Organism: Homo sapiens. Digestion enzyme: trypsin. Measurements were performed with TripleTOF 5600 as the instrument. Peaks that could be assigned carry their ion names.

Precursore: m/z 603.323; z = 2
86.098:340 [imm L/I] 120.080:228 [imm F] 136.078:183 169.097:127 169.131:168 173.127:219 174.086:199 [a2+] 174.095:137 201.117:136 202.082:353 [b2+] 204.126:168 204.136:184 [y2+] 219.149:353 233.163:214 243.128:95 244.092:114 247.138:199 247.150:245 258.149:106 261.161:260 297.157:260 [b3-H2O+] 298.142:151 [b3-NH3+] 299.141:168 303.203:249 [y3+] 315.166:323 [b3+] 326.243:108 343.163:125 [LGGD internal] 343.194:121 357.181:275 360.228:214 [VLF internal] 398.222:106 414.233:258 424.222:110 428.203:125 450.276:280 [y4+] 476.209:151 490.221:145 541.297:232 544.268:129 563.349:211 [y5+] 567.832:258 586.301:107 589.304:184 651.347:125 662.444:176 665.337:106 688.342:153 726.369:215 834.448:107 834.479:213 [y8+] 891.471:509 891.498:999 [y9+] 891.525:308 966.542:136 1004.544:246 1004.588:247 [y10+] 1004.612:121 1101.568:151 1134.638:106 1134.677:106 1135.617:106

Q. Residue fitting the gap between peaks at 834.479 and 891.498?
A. Here the gap is 57.019, a match for glycine (G) with its residue mass of 57.021.

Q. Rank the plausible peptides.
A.
1) NSLGGDVLFVGK: 99%

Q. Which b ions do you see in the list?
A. b2 and b3.

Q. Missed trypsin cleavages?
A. Zero.

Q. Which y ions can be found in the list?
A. y2, y3, y4, y5, y8, y9 and y10.